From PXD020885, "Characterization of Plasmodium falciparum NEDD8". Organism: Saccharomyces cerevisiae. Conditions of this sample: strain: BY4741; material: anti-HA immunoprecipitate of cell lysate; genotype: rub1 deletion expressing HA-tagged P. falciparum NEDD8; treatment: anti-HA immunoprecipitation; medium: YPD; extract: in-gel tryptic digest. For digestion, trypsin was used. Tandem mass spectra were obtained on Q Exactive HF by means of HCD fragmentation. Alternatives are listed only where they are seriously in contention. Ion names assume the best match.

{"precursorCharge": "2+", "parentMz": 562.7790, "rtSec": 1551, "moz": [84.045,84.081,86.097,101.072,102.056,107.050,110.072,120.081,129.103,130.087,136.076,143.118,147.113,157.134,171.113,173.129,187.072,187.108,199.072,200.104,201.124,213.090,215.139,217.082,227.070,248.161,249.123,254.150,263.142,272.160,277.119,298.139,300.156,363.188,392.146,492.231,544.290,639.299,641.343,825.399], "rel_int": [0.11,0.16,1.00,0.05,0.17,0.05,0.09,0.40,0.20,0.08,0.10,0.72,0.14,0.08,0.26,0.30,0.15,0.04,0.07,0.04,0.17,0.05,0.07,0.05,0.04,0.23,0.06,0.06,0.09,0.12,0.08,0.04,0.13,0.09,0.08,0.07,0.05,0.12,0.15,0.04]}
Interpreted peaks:
| m/z | ion |
|---|---|
| 147.113 | y1 +K |
| 248.161 | y2 +T |
| 363.188 | y3 +D |
| 492.231 | y4 +E |
| 639.299 | y5 +F |
| 825.399 | y7 +SV |
| 171.113 | b2 +GL |
| 300.156 | b3 +E |
| 129.103 | y1-H2O |
| 130.087 | y1-NH3 |
| 143.118 | a2 |
| 272.160 | a3 |
| 187.108 | int SV |
| 199.072 | int ES-H2O |
| 217.082 | int ES |
| 249.123 | int FE-CO |
| 277.119 | int FE |
| 392.146 | int FED |
| 84.045 | immonium E-H2O |
| 84.081 | immonium K-NH3 |
| 86.097 | immonium L/I |
| 102.056 | immonium E |
| 120.081 | immonium F |
What it could be:
1) GLESVFEDTK - 99%
Modified residues: none
Mass error: +3.3 ppm
Intensity explained: 74%
Bonds covered: 7 of 9
Protein match: Protein TMA108 (TMA108, P40462)
Location: 445-454
Observed mass: 1123.543 Da
Order not shown by the fragments: G1-L2, S4-V5